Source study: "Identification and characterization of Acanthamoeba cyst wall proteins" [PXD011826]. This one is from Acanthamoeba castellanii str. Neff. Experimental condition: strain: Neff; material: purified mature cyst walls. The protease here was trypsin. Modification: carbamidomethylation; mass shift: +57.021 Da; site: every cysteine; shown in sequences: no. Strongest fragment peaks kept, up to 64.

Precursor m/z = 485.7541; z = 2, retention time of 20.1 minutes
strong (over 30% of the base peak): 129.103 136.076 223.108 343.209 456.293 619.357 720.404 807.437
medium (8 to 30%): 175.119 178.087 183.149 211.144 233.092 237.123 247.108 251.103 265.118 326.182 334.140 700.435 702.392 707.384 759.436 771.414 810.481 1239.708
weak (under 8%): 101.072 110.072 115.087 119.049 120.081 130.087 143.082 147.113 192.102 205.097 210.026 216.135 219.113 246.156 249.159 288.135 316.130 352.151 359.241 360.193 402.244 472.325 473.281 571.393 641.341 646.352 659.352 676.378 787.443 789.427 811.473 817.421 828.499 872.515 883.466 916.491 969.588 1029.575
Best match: YSTYLPAR (confident)
Calculated monoisotopic mass: 969.4920 Da | Share of listed intensity explained: 66% | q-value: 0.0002 | Protein's organism: Acanthamoeba castellanii | Order not fixed by the main ion series: none
Labelled peaks: 175.12 = y1; 246.16 = y2; 343.21 = y3; 456.29 = y4; 619.36 = y5; 720.40 = y6; 807.44 = y7; 251.10 = b2; 352.15 = b3; 326.18 = y3-NH3; 702.39 = y6-H2O; 789.43 = y7-H2O; 233.09 = b2-H2O; 334.14 = b3-H2O; 223.11 = a2; 183.15 = internal-LP-CO; 211.14 = internal-LP; 237.12 = internal-TY-CO; 247.11 = internal-TY-H2O; 265.12 = internal-TY; 136.08 = imm Y